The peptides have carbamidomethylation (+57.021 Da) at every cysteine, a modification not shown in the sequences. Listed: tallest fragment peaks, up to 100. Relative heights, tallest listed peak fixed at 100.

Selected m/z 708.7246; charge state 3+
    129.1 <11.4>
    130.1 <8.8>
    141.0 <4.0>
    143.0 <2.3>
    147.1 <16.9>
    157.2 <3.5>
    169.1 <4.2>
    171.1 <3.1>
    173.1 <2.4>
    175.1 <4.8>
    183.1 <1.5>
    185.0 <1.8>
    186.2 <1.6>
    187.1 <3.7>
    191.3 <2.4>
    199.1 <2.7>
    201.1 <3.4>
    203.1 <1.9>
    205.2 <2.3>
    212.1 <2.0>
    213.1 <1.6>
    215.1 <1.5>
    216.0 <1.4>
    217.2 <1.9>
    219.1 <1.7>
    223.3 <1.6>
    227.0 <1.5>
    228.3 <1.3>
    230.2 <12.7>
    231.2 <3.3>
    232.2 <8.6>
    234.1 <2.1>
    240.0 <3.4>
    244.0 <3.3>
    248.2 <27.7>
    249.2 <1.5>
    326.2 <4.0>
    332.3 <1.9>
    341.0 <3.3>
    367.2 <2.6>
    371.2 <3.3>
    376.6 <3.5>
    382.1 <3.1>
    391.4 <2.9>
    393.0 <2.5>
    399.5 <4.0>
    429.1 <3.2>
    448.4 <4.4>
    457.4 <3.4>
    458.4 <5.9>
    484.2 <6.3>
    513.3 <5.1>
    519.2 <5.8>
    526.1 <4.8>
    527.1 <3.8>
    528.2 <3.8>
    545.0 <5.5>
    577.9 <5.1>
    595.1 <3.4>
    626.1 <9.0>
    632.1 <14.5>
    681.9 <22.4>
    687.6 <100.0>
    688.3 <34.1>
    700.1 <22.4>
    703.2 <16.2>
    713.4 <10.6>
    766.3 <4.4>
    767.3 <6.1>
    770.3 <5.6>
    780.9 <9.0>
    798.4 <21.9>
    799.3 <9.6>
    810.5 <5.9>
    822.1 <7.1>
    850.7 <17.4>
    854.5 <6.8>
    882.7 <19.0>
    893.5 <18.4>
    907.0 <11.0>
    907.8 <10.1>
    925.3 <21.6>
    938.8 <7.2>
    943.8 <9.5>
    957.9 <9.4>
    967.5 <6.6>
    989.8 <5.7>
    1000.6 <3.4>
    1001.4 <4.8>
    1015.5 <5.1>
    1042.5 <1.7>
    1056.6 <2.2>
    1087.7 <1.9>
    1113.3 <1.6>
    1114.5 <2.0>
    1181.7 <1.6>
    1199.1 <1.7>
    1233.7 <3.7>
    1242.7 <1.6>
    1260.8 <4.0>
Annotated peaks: y1 +K = 147.1; y2 +T = 248.2; y10 = 1087.7; b8 = 798.4; b11^2 +PAA = 519.2; b13^2 +GR = 626.1; b16^2 +PVL = 780.9; b18^2 +M[Oxidation]G = 882.7; y2-H2O = 230.2; a1 or y1-H2O = 129.1; b8 13C = 799.3
Call: RVVAEGGEPAAGRPVLM[Oxidation]GITK
Est. probability: 0.99
Chemical formula: C91H158N28O28S
Mass error: -0.1 ppm
Backbone bonds with an ion: 7 of 20
Taxon: Mycolicibacterium smegmatis
Precursor neutral mass: 2123.152 Da
Residues whose order the peaks leave open: R1-E8, P9-A11, G12-R13, P14-L16, M17-G18

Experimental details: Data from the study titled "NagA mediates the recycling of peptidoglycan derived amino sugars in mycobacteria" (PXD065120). The sample under study is from Mycolicibacterium smegmatis. Conditions of this sample: material: whole cells; medium: Middlebrook 7H9; time: mid-exponential phase (OD600 0.8); genotype: nagA deletion mutant. Enzymatic digestion was performed using trypsin. The mass spectrometer used for acquisition was Orbitrap Fusion. Fragment masses are of low resolution, good to about 0.5 m/z.